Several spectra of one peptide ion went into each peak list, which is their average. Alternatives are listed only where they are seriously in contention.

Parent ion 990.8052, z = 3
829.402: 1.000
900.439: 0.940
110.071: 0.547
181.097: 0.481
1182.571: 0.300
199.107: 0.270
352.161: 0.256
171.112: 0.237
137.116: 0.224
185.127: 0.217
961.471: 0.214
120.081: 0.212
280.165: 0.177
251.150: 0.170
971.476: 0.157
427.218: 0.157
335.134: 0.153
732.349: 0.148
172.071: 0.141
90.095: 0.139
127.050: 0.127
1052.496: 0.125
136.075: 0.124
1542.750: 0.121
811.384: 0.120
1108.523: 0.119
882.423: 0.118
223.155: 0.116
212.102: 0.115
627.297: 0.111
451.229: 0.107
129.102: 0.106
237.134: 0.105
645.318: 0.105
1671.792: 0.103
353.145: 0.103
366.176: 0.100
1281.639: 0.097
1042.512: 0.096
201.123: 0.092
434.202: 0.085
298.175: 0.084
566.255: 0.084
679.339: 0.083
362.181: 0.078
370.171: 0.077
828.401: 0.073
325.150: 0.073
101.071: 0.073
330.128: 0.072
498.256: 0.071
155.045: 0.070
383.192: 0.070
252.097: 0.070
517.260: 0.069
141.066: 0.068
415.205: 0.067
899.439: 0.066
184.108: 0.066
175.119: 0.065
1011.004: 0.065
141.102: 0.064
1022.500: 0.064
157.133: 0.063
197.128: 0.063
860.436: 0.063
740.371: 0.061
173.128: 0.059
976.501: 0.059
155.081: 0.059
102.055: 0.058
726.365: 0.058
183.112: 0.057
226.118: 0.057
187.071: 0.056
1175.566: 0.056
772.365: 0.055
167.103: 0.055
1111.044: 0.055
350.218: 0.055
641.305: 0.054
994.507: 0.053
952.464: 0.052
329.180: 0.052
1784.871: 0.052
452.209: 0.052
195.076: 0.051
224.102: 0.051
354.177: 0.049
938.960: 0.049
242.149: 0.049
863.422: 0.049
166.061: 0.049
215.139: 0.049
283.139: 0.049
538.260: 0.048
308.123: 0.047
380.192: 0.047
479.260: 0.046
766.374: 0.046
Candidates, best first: {"GNPTVEAEVHLEGGFVGM[Carbamidomethyl]AAAPSGASTGSR[Carbamidomethyl]": 0.35, "GNPTVEAEVH[Carbamidomethyl]LEGGFVGMAAAPSGASTGSR[Carbamidomethyl]": 0.15, "another sequence or form": 0.50}
Positional isomers that this scan does not fully resolve.
Matched peaks under the best match:
m/z 110.071: H immonium
m/z 352.161: b4-18
m/z 120.081: F immonium
m/z 172.071: b2
m/z 451.229: b5-18
m/z 353.145: b4-17
m/z 370.171: b4
m/z 155.045: b2-17
m/z 252.097: b3-17
m/z 102.055: E immonium
m/z 452.209: b5-17

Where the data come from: The sample is from Escherichia coli. MS/MS fragmentation: HCD.